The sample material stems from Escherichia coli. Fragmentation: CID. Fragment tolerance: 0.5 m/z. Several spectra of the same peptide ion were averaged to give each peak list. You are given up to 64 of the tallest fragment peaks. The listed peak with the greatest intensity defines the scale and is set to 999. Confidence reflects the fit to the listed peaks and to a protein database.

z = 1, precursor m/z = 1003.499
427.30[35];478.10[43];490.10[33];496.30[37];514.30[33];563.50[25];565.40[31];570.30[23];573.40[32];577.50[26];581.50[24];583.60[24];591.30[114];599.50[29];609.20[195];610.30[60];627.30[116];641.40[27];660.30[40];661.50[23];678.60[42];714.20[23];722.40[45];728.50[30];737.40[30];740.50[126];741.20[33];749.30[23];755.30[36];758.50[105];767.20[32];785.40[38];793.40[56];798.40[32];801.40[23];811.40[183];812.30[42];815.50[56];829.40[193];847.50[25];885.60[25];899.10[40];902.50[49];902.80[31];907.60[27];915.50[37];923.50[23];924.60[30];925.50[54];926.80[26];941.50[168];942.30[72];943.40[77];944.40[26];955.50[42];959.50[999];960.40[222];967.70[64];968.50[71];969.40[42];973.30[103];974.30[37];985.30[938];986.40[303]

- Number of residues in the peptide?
  Number of residues: 9.

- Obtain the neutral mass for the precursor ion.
  Result 1002.492 Da; calc: (m/z − 1.00728) × 1.

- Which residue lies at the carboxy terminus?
  The residue is arginine (R).

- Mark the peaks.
  609.20 = b_6-H2O+, 610.30 = b_6-H2O+ M+1, 627.30 = b_6+, 740.50 = b_7-H2O+, 758.50 = b_7+, 811.40 = b_8-H2O+, 812.30 = b_8-H2O+ M+1, 829.40 = b_8+

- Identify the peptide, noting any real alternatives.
  1) TSHTSIMAR - firm

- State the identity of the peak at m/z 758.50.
  You are looking at b_7+ at m/z 758.50, which corresponds to the first 7 residues (TSHTSIM), charge 1+.

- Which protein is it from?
  Phosphoenolpyruvate-protein phosphotransferase (ptsI, P08839), residues 187 to 195.